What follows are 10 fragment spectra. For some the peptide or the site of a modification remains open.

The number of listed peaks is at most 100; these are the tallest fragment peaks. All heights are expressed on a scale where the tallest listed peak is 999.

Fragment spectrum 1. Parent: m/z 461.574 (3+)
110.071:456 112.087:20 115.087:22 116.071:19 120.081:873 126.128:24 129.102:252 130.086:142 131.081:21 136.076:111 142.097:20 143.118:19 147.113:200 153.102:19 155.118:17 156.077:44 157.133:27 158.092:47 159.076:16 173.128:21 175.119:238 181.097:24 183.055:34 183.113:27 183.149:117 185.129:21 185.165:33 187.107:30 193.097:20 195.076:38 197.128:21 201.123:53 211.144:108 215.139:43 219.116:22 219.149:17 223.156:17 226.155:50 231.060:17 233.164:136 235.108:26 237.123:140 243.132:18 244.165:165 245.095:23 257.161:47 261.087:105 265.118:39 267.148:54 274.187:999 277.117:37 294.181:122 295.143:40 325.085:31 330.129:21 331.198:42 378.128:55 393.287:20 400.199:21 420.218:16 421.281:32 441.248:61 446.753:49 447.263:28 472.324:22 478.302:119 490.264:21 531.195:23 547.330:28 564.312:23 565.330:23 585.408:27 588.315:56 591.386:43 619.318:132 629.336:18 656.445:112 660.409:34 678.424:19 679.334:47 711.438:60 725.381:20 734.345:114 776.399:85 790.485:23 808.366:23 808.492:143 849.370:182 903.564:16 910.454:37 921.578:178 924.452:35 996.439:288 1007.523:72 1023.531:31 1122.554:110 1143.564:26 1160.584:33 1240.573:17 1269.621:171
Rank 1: IFDDVFRTDVR - probable
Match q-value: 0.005; Precursor neutral mass: 1381.700 Da; Stretches of unproven order: V5-R7, T8-D9
Fragment assignments:
m/z 274.187: y2
m/z 120.081: imm(F)
m/z 175.119: y1
m/z 1269.621: y10
m/z 237.123: y4-NH3^2
m/z 233.164: a2
m/z 1122.554: y9
m/z 776.399: y6-NH3
m/z 1007.523: y8
m/z 378.128: int. FDD
m/z 446.753: y7^2
m/z 257.161: y2-NH3
m/z 158.092: y1-NH3
m/z 490.264: y4
m/z 330.129: int. DDV
m/z 112.087: imm(R-NH3)
m/z 629.336: y5-NH3

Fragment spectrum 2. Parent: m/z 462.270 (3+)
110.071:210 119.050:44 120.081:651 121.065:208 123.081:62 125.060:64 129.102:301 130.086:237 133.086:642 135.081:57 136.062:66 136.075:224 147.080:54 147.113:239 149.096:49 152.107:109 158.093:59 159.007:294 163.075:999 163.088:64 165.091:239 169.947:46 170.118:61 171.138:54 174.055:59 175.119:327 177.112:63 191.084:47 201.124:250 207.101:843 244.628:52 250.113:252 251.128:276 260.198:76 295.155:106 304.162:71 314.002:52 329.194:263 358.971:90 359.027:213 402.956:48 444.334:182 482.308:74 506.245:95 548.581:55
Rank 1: no reliable match
Precursor neutral mass: 1383.788 Da

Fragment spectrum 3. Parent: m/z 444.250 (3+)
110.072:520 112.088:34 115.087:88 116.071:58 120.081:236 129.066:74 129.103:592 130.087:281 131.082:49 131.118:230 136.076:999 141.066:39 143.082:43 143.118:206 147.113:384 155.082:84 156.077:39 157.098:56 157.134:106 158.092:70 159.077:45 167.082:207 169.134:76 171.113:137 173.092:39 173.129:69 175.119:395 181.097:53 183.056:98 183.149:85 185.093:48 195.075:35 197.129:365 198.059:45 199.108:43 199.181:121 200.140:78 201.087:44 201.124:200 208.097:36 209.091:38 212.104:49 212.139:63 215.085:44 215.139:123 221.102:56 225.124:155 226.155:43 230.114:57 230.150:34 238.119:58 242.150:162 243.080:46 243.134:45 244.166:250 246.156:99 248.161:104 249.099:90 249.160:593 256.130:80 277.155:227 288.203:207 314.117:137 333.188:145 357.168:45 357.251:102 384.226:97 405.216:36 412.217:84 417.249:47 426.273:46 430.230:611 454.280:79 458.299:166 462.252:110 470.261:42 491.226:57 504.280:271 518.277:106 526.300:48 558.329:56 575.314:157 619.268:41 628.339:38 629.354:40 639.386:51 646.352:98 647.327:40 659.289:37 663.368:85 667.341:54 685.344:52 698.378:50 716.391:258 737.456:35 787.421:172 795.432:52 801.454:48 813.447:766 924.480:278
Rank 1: IYLQPSAKPGEK - confident
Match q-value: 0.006; Precursor neutral mass: 1329.728 Da; Stretches of unproven order: I1-Y2, L3-Q4, S6-A7, P9-E11
Fragment assignments:
m/z 136.076: imm(Y)
m/z 813.447: y8
m/z 430.230: y4
m/z 249.160: a2
m/z 129.103: y1-H2O
m/z 147.113: y1
m/z 130.087: y1-NH3
m/z 924.480: y9-NH3
m/z 716.391: y7
m/z 277.155: b2
m/z 462.252: y9-H2O^2
m/z 384.226: int. PSAK
m/z 412.217: y4-H2O
m/z 256.130: int. PSA
m/z 238.119: int. PSA-H2O
m/z 558.329: y5
m/z 795.432: y8-H2O
m/z 698.378: y7-H2O
m/z 405.216: int. YLQ

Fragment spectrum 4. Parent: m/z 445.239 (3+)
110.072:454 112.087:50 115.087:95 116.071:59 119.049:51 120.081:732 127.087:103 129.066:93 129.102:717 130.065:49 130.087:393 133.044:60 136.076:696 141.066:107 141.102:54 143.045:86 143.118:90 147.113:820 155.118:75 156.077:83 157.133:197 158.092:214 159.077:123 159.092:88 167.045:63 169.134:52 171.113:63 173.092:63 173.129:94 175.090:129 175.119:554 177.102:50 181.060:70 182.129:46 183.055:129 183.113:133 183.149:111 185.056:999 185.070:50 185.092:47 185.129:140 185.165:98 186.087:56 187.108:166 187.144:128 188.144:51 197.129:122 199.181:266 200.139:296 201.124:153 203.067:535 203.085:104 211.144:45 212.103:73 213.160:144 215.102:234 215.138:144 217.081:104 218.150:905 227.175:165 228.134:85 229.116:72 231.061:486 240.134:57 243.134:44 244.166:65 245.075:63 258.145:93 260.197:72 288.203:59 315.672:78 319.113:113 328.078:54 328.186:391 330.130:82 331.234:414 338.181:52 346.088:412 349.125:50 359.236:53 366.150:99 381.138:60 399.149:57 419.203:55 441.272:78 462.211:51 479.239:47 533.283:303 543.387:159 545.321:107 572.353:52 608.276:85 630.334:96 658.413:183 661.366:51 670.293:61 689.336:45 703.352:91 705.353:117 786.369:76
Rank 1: KEFADLPSDLAK - probable
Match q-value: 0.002; Protein: Structural maintenance of chromosomes protein 5 (LOC118279310, A0A9R0EZZ1); Location: 804-815; Species: Spodoptera frugiperda; Precursor neutral mass: 1332.695 Da; Stretches of unproven order: K1-E2, F3-D9
Fragment assignments:
m/z 218.150: y2
m/z 147.113: y1
m/z 120.081: imm(F)
m/z 129.102: y1-H2O
m/z 331.234: y3
m/z 130.087: y1-NH3
m/z 200.139: y2-H2O
m/z 201.124: y2-NH3
m/z 258.145: b2
m/z 240.134: b2-H2O

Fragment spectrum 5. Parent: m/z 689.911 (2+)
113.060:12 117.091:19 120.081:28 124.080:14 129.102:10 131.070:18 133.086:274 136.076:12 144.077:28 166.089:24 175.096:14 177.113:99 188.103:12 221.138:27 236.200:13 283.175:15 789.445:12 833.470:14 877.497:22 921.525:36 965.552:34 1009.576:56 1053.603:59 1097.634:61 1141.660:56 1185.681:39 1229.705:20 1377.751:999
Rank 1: no peptide assigned
Precursor neutral mass: 1377.807 Da

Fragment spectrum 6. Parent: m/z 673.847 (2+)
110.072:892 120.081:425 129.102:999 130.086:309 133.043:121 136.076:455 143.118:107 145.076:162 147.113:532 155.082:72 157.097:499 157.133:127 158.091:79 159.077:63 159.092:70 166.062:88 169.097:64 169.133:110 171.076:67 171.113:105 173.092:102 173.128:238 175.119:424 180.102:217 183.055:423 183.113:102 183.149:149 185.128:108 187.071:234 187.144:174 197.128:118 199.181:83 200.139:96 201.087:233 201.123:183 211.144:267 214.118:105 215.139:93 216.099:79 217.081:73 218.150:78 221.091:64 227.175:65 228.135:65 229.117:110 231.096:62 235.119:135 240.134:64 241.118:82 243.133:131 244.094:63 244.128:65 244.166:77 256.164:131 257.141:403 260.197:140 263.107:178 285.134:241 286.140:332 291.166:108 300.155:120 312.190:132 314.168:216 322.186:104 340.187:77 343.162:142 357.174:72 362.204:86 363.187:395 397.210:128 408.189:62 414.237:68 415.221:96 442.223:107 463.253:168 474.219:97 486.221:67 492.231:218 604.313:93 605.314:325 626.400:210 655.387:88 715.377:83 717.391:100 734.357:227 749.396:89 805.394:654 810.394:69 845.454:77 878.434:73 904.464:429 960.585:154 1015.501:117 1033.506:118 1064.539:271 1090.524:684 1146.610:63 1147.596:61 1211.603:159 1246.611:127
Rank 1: no confident match
Precursor neutral mass: 1345.679 Da

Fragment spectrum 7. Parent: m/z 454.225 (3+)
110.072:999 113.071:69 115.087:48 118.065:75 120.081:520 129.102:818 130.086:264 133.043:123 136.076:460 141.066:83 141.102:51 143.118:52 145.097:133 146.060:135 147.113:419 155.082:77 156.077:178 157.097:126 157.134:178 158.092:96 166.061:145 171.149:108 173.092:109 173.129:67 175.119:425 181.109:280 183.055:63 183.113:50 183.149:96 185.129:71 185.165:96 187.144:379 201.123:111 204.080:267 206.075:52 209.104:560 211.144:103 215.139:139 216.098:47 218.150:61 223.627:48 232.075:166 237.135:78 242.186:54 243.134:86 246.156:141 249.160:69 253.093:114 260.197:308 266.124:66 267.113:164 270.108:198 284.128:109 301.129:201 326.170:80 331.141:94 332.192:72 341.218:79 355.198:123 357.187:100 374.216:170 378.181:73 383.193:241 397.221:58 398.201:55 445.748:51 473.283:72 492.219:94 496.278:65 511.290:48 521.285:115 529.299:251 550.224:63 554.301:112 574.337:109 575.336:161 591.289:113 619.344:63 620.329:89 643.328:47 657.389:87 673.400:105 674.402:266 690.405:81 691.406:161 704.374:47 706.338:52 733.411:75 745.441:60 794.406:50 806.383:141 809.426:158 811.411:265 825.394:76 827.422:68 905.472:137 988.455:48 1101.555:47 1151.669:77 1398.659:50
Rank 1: unidentified
Precursor neutral mass: 1359.653 Da

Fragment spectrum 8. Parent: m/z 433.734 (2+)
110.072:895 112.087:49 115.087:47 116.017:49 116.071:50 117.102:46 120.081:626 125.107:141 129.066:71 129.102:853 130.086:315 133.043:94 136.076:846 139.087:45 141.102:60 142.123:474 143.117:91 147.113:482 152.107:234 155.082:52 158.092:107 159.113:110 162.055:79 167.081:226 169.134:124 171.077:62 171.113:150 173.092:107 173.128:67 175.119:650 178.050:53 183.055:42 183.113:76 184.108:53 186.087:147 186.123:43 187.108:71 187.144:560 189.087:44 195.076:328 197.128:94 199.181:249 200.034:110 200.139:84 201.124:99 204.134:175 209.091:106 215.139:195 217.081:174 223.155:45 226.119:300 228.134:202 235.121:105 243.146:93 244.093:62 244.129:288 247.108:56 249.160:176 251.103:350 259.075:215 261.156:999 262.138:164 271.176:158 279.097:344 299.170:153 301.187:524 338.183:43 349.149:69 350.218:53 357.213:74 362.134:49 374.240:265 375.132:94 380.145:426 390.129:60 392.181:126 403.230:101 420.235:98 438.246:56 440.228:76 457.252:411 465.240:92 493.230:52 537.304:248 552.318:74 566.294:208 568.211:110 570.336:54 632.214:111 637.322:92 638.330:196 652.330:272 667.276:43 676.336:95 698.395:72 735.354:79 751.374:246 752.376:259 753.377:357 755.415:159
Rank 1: LTDYINK - probable
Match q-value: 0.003; Protein: Protein EFR3 homolog cmp44E isoform X1 (LOC118277304, A0A9R0DSL2); Location: 618-624; Species: Spodoptera frugiperda; Precursor neutral mass: 865.453 Da; Stretches of unproven order: none
Fragment assignments:
m/z 261.156: y2
m/z 129.102: y1-H2O
m/z 136.076: imm(Y)
m/z 187.144: a2
m/z 147.113: y1
m/z 380.145: int. TDY
m/z 753.377: y6
m/z 130.086: y1-NH3
m/z 244.129: y2-NH3
m/z 652.330: y5
m/z 374.240: y3
m/z 537.304: y4
m/z 215.139: b2
m/z 392.181: int. DYI
m/z 197.128: b2-H2O
m/z 243.146: y2-H2O
m/z 357.213: y3-NH3
m/z 493.230: b4
m/z 362.134: int. TDY-H2O

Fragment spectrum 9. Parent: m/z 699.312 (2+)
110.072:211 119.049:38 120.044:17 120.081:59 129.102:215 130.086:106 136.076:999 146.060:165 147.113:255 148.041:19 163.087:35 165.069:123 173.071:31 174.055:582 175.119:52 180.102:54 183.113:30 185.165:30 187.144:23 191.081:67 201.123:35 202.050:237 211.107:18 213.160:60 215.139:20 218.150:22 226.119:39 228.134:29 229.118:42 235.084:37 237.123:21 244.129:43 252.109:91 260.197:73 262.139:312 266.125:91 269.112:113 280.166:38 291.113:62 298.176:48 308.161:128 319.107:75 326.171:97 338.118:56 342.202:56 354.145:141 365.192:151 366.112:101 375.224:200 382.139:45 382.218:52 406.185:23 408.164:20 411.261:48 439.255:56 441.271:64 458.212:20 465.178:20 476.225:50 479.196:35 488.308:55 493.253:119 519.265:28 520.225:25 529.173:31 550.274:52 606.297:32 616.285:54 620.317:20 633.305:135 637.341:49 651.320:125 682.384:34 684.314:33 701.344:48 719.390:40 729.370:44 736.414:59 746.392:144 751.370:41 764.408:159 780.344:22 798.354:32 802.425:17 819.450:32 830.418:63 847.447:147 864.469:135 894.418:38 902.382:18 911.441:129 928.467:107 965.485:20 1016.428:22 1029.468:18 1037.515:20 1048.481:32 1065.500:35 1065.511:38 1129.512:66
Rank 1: no confident match
Precursor neutral mass: 1396.609 Da

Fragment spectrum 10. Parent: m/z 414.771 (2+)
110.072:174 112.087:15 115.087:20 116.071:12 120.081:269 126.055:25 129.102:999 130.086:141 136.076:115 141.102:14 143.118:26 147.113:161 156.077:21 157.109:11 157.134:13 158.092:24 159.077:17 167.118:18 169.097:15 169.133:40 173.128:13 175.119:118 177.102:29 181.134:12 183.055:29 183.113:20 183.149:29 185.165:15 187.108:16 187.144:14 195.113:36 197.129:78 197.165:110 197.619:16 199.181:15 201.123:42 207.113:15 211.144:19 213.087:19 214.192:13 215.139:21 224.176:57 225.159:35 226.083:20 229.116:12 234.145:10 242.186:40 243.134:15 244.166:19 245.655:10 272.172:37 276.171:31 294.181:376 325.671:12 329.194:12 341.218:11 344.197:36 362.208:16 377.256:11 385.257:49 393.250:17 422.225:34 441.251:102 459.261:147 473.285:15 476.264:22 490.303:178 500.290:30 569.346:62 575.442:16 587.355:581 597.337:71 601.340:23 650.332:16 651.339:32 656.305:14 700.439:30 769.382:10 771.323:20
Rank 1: KLPPVFK - confident
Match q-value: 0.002; Precursor neutral mass: 827.527 Da; Stretches of unproven order: none
Fragment assignments:
m/z 129.102: y1-H2O
m/z 587.355: y5
m/z 294.181: y2
m/z 120.081: imm(F)
m/z 490.303: y4
m/z 147.113: y1
m/z 130.086: y1-NH3
m/z 441.251: int. PPVF
m/z 224.176: b2-H2O
m/z 242.186: b2
m/z 344.197: int. PVF
m/z 225.159: b2-NH3
m/z 276.171: y2-H2O
m/z 700.439: y6
m/z 393.250: y3
m/z 214.192: a2
m/z 245.655: y4^2

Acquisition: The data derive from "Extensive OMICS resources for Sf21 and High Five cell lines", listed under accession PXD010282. The study's record names Spodoptera frugiperda and Trichoplusia ni. Cleaved with trypsin. The software merged each recognised isotope cluster into one peak at charge 1.